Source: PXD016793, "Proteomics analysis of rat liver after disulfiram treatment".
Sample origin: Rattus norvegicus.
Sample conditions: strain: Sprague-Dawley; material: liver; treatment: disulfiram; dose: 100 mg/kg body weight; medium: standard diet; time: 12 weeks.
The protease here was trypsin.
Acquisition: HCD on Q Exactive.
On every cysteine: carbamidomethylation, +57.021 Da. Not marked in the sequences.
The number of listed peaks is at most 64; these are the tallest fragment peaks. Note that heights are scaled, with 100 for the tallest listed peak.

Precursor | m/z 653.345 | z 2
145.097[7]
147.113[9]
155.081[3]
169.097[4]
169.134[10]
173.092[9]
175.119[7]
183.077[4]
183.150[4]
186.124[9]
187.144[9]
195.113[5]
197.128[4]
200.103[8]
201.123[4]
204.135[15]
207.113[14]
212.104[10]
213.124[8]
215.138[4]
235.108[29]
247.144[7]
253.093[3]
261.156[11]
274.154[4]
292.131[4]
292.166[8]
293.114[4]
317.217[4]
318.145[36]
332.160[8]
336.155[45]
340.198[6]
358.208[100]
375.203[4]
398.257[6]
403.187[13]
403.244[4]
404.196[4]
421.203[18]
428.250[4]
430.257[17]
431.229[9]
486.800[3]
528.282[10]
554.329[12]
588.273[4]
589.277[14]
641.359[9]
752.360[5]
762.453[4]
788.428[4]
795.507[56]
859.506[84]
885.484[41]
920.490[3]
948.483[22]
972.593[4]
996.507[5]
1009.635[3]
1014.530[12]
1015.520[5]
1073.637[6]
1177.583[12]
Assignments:
y1 +K 147.113
y2 +G 204.135
y3 +G 261.156
y4 +P 358.208
y6 +PV 554.329
y7 +S 641.359
y8 +F 788.428
y9 +P 885.484
y10 +E 1014.530
y11 +Y 1177.583
b2 +KY 292.166
b3 +E 421.203
b6 +PFS 752.360
b8 +PV 948.483
y2-18 186.124
y4-18 340.198
y10-18 996.507
b2-18 274.154
a8 920.490
int. PGG 212.104
int. PFS 332.160
int. FSPV 431.229
int. PFSPV 528.282
Proposed peptides:
  KYEPFSPVPGGK (99%)
Modifications: none; Calculated mass: 1304.6765 Da; Organism: Rattus norvegicus; Observed mass: 1304.675 Da; Residues the ladder does not order: P7-V8